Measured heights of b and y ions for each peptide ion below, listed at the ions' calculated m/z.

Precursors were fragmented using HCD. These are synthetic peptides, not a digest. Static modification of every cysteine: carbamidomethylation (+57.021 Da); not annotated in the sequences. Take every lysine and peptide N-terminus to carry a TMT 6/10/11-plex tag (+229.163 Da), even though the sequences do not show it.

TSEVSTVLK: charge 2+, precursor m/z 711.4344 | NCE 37
331.218 : 2500 b1; 376.276 : 10000 y1; 418.250 : 1400 b2; 489.360 : 5498 y2; 547.292 : 5098 b3; 588.428 : 1400 y3;
646.361 : 3101 b4; 733.393 : 2000 b5; 776.508 : 3301 y5; 834.441 : 3201 b6; 875.576 : 1700 y6; 933.509 : 2800 b7;
1004.619 : 500 y7; 1046.593 : 2100 b8; 1091.651 : 2100 y8

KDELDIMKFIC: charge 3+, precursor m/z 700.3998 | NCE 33
179.048 : 1801 y1; 292.133 : 700 y2; 294.218 : 300 b1 2+; 351.731 : 4700 b2 2+; 416.252 : 2100 b3 2+; 439.201 : 200 y3;
472.794 : 1100 b4 2+; 530.308 : 10000 b5 2+; 586.850 : 2200 b6 2+; 652.370 : 1200 b7 2+; 796.459 : 1300 y4; 830.999 : 1300 b8 2+;
831.498 : 1000 b3; 904.533 : 1000 b9 2+; 927.499 : 1400 y5; 961.075 : 800 b10 2+; 1040.583 : 1899 y6; 1059.609 : 500 b5;
1155.610 : 500 y7; 1268.694 : 400 y8; 1397.737 : 400 y9

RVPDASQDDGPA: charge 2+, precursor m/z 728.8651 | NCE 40
187.108 : 9702 y2; 244.129 : 2100 y3; 386.271 : 3101 b1; 428.248 : 800 b6 2+; 485.340 : 900 b2; 492.277 : 1600 b7 2+;
549.791 : 5898 b8 2+; 582.393 : 200 b3; 607.304 : 10000 b9 2+; 635.815 : 2900 b10 2+; 684.341 : 700 b11 2+; 697.419 : 4199 b4;
768.457 : 500 b5; 855.489 : 900 b6; 972.391 : 200 y10; 983.547 : 600 b7; 1098.574 : 1000 b8; 1213.601 : 2300 b9;
1270.623 : 1300 b10

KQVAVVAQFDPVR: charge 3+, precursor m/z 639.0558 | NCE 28
175.119 : 700 y1; 294.218 : 300 b1 2+; 358.247 : 400 b2 2+; 371.240 : 7798 y3; 407.781 : 1200 b3 2+; 443.300 : 1300 b4 2+;
486.267 : 100 y4; 492.834 : 2400 b5 2+; 542.368 : 2300 b6 2+; 577.887 : 1400 b7 2+; 587.428 : 100 b1; 641.916 : 1700 b8 2+;
715.450 : 400 b9 2+; 761.394 : 400 y6; 772.964 : 10000 b10 2+; 821.490 : 100 b11 2+; 832.431 : 600 y7; 871.024 : 200 b12 2+;
931.500 : 500 y8; 984.661 : 100 b5; 1030.568 : 300 y9; 1083.729 : 200 b6; 1101.605 : 300 y10; 1154.766 : 100 b7

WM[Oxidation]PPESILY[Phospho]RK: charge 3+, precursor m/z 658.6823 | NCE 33
266.692 : 400 y2 2+; 376.276 : 2700 y1; 388.207 : 500 y3 2+; 416.250 : 4299 b1; 444.749 : 600 y4 2+; 501.291 : 1000 y5 2+;
544.807 : 8701 y6 2+; 563.285 : 5000 b2; 609.328 : 800 y7 2+; 706.381 : 10000 y9 2+; 775.406 : 400 y3; 779.899 : 1400 y10 2+;
799.886 : 600 b10 2+; 886.433 : 1100 b5; 888.491 : 400 y4; 973.465 : 400 b6; 1086.549 : 400 b7; 1088.607 : 300 y6;
1411.755 : 200 y9

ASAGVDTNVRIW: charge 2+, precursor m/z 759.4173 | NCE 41
205.097 : 1200 y1; 301.207 : 3899 b1; 318.181 : 700 y2; 388.239 : 3401 b2; 459.276 : 2400 b3; 474.282 : 1100 y3;
516.298 : 6899 b4; 573.351 : 1400 y4; 600.830 : 1801 b10 2+; 615.366 : 4299 b5; 687.394 : 900 y5; 730.393 : 10000 b6;
788.441 : 8901 y6; 831.441 : 2600 b7; 903.468 : 900 y7; 945.484 : 4199 b8; 1002.537 : 400 y8; 1044.552 : 1300 b9;
1059.558 : 1100 y9; 1130.595 : 1300 y10; 1217.627 : 1600 y11

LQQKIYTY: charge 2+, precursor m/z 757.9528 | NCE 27
283.129 : 300 y2; 343.254 : 2000 b1; 471.313 : 1100 b2; 478.818 : 1899 b4 2+; 535.360 : 5898 b5 2+; 599.371 : 700 b3;
616.892 : 10000 b6 2+; 667.416 : 9199 b7 2+; 916.534 : 900 y5; 956.629 : 400 b4; 1044.593 : 1200 y6; 1069.713 : 500 b5;
1172.651 : 2500 y7; 1232.777 : 300 b6

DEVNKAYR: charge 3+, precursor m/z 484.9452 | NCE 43
175.119 : 10000 y1; 338.182 : 800 y2; 345.197 : 3701 b1; 383.742 : 300 y4 2+; 409.219 : 1100 y3; 474.240 : 6201 b2;
490.298 : 2000 y6 2+; 522.808 : 7402 b5 2+; 554.819 : 4099 y7 2+; 558.327 : 3201 b6 2+; 573.308 : 2900 b3; 687.351 : 1400 b4;
880.520 : 200 y5

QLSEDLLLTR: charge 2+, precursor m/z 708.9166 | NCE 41
175.119 : 5801 y1; 276.167 : 1200 y2; 358.229 : 5200 b1; 389.251 : 900 y3; 471.313 : 2100 b2; 502.335 : 700 y4;
558.345 : 1000 b3; 615.419 : 7100 y5; 687.387 : 1200 b4; 730.446 : 1500 y6; 802.414 : 10000 b5; 859.488 : 300 y7;
915.498 : 3999 b6; 946.520 : 1200 y8; 1028.583 : 1500 b7; 1059.604 : 1400 y9; 1141.667 : 200 b8

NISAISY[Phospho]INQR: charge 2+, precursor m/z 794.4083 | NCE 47
175.119 : 5298 y1; 303.178 : 1600 y2; 344.213 : 10000 b1; 417.220 : 1200 y3; 457.297 : 2800 b2; 530.305 : 700 y4;
544.329 : 3999 b3; 615.366 : 5698 b4; 728.450 : 2100 b5; 815.482 : 1500 b6; 860.366 : 400 y6; 1131.519 : 300 y9;
1244.604 : 200 y10

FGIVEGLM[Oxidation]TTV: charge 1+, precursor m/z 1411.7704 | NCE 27
377.239 : 1200 b1; 434.260 : 600 b2; 547.344 : 4399 b3; 646.413 : 7300 b4; 766.365 : 300 y7; 775.455 : 10000 b5;
832.477 : 3000 b6; 865.434 : 700 y8; 945.561 : 8799 b7; 1035.539 : 700 y10; 1092.596 : 3701 b8; 1193.644 : 3301 b9;
1294.691 : 2700 b10

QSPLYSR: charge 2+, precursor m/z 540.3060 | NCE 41
175.119 : 10000 y1; 262.151 : 600 y2; 358.229 : 4500 b1; 425.214 : 600 y3; 445.261 : 8101 b2; 635.351 : 2600 y5;
655.398 : 9502 b4; 722.383 : 3899 y6; 818.461 : 1000 b5

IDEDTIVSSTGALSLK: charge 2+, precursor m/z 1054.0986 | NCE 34
343.254 : 3999 b1; 376.276 : 8799 y1; 458.281 : 6602 b2; 489.360 : 3201 y2; 576.392 : 6499 y3; 587.324 : 2700 b3;
689.476 : 2700 y4; 702.351 : 10000 b4; 760.513 : 1100 y5; 803.398 : 4600 b5; 817.534 : 2900 y6; 916.482 : 6299 b6;
918.582 : 1700 y7; 1005.614 : 2600 y8; 1015.551 : 5898 b7; 1092.646 : 5601 y9; 1102.583 : 1801 b8; 1189.615 : 400 b9;
1191.715 : 3899 y10; 1290.663 : 400 b10; 1304.799 : 700 y11; 1347.684 : 300 b11; 1405.846 : 1600 y12; 1418.721 : 900 b12;
1520.873 : 400 y13; 1531.805 : 600 b13; 1618.837 : 300 b14